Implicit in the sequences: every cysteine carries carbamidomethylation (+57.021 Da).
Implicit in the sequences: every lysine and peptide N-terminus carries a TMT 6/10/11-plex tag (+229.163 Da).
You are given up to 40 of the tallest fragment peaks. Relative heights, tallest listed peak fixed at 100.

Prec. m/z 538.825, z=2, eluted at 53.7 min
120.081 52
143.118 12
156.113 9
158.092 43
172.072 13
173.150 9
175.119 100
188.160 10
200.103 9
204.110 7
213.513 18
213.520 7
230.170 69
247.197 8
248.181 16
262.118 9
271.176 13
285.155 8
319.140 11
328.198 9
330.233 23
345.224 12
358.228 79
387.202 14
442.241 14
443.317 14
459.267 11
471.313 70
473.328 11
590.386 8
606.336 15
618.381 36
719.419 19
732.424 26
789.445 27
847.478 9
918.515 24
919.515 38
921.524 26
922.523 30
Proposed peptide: QLFNGLR
Est. probability: 99%
Formula: C46[13C]4H82N13[15N]O12
Calculated mass: 1075.6341 Da
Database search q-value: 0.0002
Source protein: Protein SCAI (Scai, Q8C8N2)
Location: 71-77
Protein's organism: Mus musculus
Measured neutral mass: 1075.635 Da
Fragment ions:
120.081: imm. F
158.092: y1-NH3
172.072: internal NG
175.119: y1
230.170: cleaved tag
262.118: internal FN
271.176: y2-NH3
285.155: internal NGL
319.140: internal FNG
328.198: y3-NH3
330.233: a1
345.224: y3
358.228: b1
442.241: y4-NH3
443.317: a2
459.267: y4
471.313: b2
590.386: a3
606.336: y5
618.381: b3
719.419: y6
732.424: b4
789.445: b5

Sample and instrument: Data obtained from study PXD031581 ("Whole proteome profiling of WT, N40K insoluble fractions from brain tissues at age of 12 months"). The origin of the sample is Mus musculus. Insoluble proteome of hippocampus from 12-month-old wild-type and N40K transgenic mice (splicing-related Alzheimer's disease model) was profiled to find protein changes in insoluble fractions. Samples were TMT-multiplexed and fractionated by basic pH reverse-phase chromatography before LC-MS/MS. The sample: run type: fraction series; material: hippocampus; time: 12 months of age; extract: RIPA-insoluble fraction (8 M urea, 2% SDS); tmt mix: wild type and N40K transgenic; fraction: 25. Digestion: trypsin. Mass spectrometer: Q Exactive HF. Fragmentation method: HCD.